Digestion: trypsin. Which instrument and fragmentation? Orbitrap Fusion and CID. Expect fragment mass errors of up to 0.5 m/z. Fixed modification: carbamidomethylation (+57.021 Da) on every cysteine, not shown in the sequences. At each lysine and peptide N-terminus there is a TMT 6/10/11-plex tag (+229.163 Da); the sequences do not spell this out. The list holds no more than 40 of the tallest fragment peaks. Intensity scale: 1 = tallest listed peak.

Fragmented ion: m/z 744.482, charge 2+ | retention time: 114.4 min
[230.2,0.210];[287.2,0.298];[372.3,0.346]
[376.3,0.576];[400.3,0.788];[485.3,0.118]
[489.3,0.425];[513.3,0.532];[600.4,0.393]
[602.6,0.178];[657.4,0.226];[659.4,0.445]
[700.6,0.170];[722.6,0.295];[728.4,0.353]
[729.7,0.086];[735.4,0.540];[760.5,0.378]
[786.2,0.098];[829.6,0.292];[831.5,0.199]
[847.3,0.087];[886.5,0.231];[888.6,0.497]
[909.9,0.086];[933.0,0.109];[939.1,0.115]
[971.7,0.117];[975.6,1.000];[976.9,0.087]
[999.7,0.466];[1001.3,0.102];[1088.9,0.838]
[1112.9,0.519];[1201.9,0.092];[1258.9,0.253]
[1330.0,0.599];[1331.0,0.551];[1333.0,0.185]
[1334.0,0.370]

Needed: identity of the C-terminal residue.
Lysine, symbol K.

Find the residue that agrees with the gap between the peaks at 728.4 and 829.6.
Measured gap 101.2 versus residue mass 101.0: a match to threonine (T).

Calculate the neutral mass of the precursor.
1486.949 Da, the result of (m/z minus 1.00728) times 2.

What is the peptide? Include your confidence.
GIISGATGLLK (confidence 0.99)

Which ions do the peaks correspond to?
287.2 b1
372.3 a2
376.3 y1
400.3 b2
485.3 a3
489.3 y2
513.3 b3
600.4 b4
602.6 y3
657.4 b5
659.4 y4
728.4 b6
735.4 p-H2O++
760.5 y5
829.6 b7
831.5 y6
886.5 b8
888.6 y7
975.6 y8
999.7 b9
1088.9 y9
1201.9 y10

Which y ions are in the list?
y1, y2, y3, y4, y5, y6, y7, y8, y9 and y10.

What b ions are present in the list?
b1, b2, b3, b4, b5, b6, b7, b8 and b9.